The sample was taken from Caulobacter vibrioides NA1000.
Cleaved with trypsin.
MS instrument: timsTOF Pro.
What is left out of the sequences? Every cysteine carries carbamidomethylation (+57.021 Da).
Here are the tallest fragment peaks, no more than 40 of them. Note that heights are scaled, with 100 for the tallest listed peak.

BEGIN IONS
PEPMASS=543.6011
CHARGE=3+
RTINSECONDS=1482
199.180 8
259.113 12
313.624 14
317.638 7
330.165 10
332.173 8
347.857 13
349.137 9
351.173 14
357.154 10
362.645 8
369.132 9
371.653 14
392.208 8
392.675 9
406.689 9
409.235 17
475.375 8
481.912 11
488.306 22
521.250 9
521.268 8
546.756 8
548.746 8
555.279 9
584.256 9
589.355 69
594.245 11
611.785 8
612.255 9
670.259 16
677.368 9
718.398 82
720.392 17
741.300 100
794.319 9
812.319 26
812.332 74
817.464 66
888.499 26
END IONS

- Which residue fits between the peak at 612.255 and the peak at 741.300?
  Measured gap 129.045 versus residue mass 129.043: a match to glutamate (E).

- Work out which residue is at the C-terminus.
  K, that is, lysine.

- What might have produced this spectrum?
  AAHACTEAVETVIEK
Estimated probability: 0.99

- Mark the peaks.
  488.306 is y4, 589.355 is y5 +T, 718.398 is y6 +E, 817.464 is y7 +V, 409.235 is y7++, 888.499 is y8 +A, 351.173 is b4, 612.255 is b6 +CT, 741.300 is b7 +E, 812.332 is b8 +A, 594.245 is b6-H2O, 794.319 is b8-H2O, 611.785 is b12-H2O++, 584.256 is a6, 330.165 is int. VET, 369.132 is int. HAC

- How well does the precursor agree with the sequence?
  Compared with the calculated m/z (543.6031), the error amounts to -3.7 ppm.